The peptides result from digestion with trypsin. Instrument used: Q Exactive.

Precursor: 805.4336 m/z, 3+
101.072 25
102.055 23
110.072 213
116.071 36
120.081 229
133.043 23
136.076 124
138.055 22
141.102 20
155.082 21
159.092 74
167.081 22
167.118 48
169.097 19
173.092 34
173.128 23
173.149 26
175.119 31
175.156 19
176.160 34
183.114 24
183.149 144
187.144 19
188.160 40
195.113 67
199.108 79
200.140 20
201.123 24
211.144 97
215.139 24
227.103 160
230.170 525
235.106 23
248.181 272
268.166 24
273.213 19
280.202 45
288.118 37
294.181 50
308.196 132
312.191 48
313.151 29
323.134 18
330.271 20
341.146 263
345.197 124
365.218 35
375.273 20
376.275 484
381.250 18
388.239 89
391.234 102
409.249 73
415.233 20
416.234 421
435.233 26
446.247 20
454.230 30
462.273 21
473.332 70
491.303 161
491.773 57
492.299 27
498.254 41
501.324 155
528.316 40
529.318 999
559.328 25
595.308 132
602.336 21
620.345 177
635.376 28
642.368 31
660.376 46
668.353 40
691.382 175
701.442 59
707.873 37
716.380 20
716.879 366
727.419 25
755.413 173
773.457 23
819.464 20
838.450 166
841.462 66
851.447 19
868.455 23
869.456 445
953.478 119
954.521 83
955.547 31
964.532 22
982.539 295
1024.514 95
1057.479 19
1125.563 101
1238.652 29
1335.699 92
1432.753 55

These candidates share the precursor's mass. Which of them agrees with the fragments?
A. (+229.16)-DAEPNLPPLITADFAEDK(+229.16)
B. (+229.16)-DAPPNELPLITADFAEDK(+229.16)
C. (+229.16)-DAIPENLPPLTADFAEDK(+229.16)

C fits best.

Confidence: 0.99
Peaks accounted for: {"102.055": "immonium E", "120.081": "immonium F", "155.082": "int. TA-H2O", "167.118": "int. PP-CO", "173.092": "int. TA", "183.149": "int. IP-CO", "187.144": "int. LT-CO", "195.113": "int. PP", "199.108": "int. PE-CO", "211.144": "int. IP", "215.139": "int. LT", "227.103": "int. PE", "230.170": "tag ion", "288.118": "int. TAD", "294.181": "int. PLT-H2O", "308.196": "int. LPP", "312.191": "int. PLT", "323.134": "int. PEN-H2O", "341.146": "int. PEN", "345.197": "b1", "376.275": "y1", "388.239": "a2", "416.234": "b2", "454.230": "int. IPEN", "491.303": "y2", "498.254": "int. PLTAD", "501.324": "a3", "529.318": "b3", "595.308": "int. PPLTAD", "602.336": "y3-H2O", "620.345": "y3", "668.353": "y10²⁺", "691.382": "y4", "707.873": "y11-H2O²⁺", "716.879": "y11²⁺", "727.419": "a5", "755.413": "b5", "838.450": "y5", "841.462": "a6", "851.447": "b6-H2O", "869.456": "b6", "953.478": "y6", "964.532": "b7-H2O", "982.539": "b7", "1024.514": "y7", "1125.563": "y8", "1238.652": "y9", "1335.699": "y10", "1432.753": "y11"}